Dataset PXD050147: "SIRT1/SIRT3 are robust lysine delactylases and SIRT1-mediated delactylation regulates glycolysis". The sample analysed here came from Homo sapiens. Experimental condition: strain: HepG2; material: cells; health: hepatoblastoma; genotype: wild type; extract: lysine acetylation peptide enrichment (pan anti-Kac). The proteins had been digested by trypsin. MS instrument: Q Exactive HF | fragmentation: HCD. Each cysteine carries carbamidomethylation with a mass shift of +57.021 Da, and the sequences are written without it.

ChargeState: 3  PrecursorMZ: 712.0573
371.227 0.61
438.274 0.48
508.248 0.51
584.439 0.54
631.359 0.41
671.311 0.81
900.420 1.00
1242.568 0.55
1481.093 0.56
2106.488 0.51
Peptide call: VVLSK(ac)LPIGDVATQYFADR (confidence 60%)
Neutral mass: 2133.150 Da
Annotation: internal-LSK(ac) 371.227, y4 508.248, y5 671.311, y7 900.420, y11 1242.568